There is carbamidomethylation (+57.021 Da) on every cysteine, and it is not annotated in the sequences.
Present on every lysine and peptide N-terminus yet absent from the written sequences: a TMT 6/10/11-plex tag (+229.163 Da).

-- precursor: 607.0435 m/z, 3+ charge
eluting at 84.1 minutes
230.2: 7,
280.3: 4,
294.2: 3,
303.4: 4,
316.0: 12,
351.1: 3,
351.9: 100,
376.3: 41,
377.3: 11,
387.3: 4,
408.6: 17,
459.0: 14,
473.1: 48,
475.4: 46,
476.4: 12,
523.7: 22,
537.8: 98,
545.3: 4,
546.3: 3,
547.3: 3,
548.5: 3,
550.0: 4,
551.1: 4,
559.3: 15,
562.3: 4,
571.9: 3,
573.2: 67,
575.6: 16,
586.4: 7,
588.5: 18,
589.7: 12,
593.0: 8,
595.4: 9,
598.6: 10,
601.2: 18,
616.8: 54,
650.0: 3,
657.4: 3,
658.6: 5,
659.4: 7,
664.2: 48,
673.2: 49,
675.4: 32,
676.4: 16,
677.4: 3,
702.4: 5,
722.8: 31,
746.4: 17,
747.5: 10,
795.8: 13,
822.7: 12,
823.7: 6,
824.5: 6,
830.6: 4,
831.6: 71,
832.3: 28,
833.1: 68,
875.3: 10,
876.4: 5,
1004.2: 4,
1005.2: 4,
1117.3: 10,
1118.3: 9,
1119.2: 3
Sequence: KDIEEASLVK, 99%
Elemental formula: C73[13C]12H146N15[15N]3O24; Calculated mass: 1818.1071 Da; Precursor error: +0.9 ppm; Share of listed intensity explained: 65%; From protein: Neurofilament medium polypeptide (NEFM, P07197); Observed mass: 1818.109 Da; Stretches of unproven order: K1-D2
Peak annotations:
351.9 → b2(2+)
376.3 → y1
377.3 → y1 iso1
408.6 → b3(2+)
473.1 → b4(2+)
475.4 → y2
476.4 → y2 iso1
537.8 → b5(2+)
559.3 → y8(2+) or a1
573.2 → b6(2+)
588.5 → y3
601.2 → precursor-H2O(3+)
616.8 → y9(2+) or b7(2+)
657.4 → y4-H2O
664.2 → b8-H2O(2+)
673.2 → b8(2+)
675.4 → y4
676.4 → y4 iso1
702.4 → b2
722.8 → b9(2+)
746.4 → y5
747.5 → y5 iso1
875.3 → y6
876.4 → y6 iso1

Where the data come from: The sample material stems from Homo sapiens. The sample: run type: fraction series; material: hiPSC-derived pancreatic endocrine cells and adult pancreatic islets (mixed in TMT pool); extract: basic pH reversed-phase peptide fraction. The protease here was trypsin. How were the spectra acquired? On Orbitrap Fusion, using CID. Fragment masses are of low resolution, good to about 0.5 m/z.